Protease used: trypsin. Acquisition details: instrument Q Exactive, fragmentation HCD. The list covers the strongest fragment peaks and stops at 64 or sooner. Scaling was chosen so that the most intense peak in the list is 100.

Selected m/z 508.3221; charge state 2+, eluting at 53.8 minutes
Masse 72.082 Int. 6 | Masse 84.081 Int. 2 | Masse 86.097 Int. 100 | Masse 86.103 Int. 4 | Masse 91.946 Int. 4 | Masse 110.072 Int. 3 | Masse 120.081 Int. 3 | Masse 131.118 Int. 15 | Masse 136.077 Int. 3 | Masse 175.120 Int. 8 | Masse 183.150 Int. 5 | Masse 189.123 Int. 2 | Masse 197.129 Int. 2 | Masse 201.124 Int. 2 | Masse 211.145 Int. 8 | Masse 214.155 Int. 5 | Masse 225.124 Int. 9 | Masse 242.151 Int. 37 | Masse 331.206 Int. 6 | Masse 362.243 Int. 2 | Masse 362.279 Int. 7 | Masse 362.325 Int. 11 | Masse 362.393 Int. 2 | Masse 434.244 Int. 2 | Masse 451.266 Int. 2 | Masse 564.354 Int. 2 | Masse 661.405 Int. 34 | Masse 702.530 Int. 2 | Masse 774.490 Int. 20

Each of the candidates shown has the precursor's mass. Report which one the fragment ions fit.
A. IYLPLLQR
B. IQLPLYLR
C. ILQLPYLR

Choice B, IQLPLYLR.

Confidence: high, 99%
Annotation: y1 175.120, y3 451.266, y4 564.354, y5 661.405, y5++ 331.206, y6 774.490, b2 242.151, y3-NH3 434.244, b2-NH3 225.124, a2 214.155, internal LP-CO 183.150, internal LP 211.145, immonium L/I 86.097, immonium Y 136.077